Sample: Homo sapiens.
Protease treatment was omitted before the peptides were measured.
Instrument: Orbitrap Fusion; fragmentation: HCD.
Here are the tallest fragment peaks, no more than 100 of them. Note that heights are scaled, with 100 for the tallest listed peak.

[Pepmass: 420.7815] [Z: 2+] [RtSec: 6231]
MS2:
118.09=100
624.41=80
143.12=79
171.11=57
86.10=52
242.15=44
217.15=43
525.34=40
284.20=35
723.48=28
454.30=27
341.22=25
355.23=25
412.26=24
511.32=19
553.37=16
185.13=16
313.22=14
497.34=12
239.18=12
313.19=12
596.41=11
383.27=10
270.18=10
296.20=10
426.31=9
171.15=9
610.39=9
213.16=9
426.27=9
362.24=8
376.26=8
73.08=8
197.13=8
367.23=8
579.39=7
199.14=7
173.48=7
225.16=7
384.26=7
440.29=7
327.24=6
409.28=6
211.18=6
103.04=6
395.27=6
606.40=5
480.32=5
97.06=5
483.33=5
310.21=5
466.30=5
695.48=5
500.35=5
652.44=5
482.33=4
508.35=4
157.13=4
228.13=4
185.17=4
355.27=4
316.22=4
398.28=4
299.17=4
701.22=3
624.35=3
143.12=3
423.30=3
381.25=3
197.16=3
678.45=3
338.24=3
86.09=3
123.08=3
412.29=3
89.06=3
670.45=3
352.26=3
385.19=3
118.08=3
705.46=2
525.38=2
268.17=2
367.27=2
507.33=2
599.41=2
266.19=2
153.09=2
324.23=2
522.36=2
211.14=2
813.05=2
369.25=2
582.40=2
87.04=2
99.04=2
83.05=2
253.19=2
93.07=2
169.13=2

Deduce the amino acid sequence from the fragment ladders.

The 2+ precursor at m/z 420.7815 corresponds to a neutral mass of 839.548 Da.

With water plus a proton (19.018) as the starting point, the y ladder from the C-terminus reads:
y1 118.09: +99.07 = V
y2 217.15: +99.06 = V
y3 316.22: +99.07 = V
y5 500.35: +184.13 = a gap that could be A + L/I
y6 599.41: +99.06 = V
y7 670.45: +71.04 = A
Gap from the last y ion to MH+: 170.11 = a gap that could be A + V, or G + L/I

b ladder from the N-terminus, baseline proton = 1.007:
b2 171.11: +170.10 = a gap that could be A + V, or G + L/I
b3 242.15: +71.04 = A
b4 341.22: +99.07 = V
b5 454.30: +113.08 = L/I
b6 525.34: +71.04 = A
b7 624.41: +99.07 = V
b8 723.48: +99.07 = V
Remaining mass between the last b ion and MH+ - H2O: 99.07 = V

Together the steps give <gap 170.10>AVLAVVV, with each open stretch written as its mass. Read L as L or I.

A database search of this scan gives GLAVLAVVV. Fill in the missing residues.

The gap of 170.10 is GL, calculated 170.106.
Peptide mass: 839.548 Da (calculated).

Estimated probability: 0.99
Explained peaks:
- imm. L/I, 86.10
- y1, 118.09
- a2, 143.12
- int(LA-CO), 157.13
- b2, 171.11
- int(LA), 185.13
- int(VL-CO), 185.17
- y2-H2O, 199.14
- int(VL), 213.16
- y2, 217.15
- b3, 242.15
- int(AVV), 270.18
- int(LAV), 284.20
- a4, 313.22
- y3, 316.22
- b4, 341.22
- int(AVLA), 355.23
- y4-H2O, 369.25
- int(VLAV), 383.27
- a5, 426.31
- b5, 454.30
- a6, 497.34
- y5, 500.35
- b6-H2O, 507.33
- b6, 525.34
- a7, 596.41
- y6, 599.41
- b7-H2O, 606.40
- b7, 624.41
- y7, 670.45
- a8, 695.48
- b8-H2O, 705.46
- b8, 723.48